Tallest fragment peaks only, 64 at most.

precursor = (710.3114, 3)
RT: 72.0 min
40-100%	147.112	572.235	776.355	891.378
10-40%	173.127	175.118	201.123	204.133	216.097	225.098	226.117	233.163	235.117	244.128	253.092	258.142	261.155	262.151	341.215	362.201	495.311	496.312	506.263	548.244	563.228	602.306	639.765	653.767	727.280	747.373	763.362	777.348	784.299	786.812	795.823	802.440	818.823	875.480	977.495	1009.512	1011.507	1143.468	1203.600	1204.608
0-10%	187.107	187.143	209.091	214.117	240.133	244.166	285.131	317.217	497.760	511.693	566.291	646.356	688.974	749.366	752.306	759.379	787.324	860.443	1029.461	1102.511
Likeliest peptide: ERFDIDDHDYM(ox)NSLTNK
Chance of being right: 0.98
Modified residues: oxidation on M11
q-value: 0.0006
Protein: 1-phosphatidylinositol-5-phosphate 4-kinase (MEDL_59302, A0A8S3UTM7)
Location: 92-108
Residues whose order the peaks leave open: E1-D4, I5-D6, H8-D9, S13-L14
Fragment assignments: 147.112 (y1), 173.127 (int. SL-28), 201.123 (int. SL), 216.097 (int. TN), 225.098 (int. DH-28), 244.128 (y2-17), 253.092 (int. DH), 261.155 (y2), 362.201 (y3), 548.244 (b4), 563.228 (b9-18^2+), 572.235 (b9^2+), 653.767 (b10^2+), 688.974 (parent-64^3+), 727.280 (b11^2+), 776.355 (b6), 784.299 (b12^2+), 818.823 (b13-18^2+), 891.378 (b7), 1143.468 (b9)

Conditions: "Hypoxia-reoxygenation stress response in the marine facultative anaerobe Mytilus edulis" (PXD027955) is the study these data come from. Sample from Mytilus edulis. The sample was digested using trypsin. Acquisition was done on Q Exactive.